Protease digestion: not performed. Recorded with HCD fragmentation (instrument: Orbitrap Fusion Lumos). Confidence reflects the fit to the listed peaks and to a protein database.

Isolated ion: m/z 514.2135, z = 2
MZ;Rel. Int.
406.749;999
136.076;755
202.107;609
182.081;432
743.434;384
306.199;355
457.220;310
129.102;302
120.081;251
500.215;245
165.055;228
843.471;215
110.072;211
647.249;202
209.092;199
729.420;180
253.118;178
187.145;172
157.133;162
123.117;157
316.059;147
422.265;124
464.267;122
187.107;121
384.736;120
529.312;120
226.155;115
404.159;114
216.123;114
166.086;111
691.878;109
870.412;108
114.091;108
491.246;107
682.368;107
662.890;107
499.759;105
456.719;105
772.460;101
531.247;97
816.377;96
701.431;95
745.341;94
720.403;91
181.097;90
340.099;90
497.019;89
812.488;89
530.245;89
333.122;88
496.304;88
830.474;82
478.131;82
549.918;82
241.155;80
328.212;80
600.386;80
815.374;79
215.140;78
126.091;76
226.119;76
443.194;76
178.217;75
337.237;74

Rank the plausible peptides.
(pyro)-QPYAGM(ox)QAY
Chance of being right: 0.99

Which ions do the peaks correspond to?
* 136.076 = imm(Y)
* 182.081 = y1
* 500.215 = b5
* 647.249 = b6
* 209.092 = b2
* 253.118 = y2
* 404.159 = internal AGM(ox)Q
* 181.097 = a2
* 333.122 = internal GM(ox)Q
* 443.194 = b4

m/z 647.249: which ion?
The peak at m/z 647.249 is the ion b6, which here means the first 6 residues (QPYAGM), charge 1+.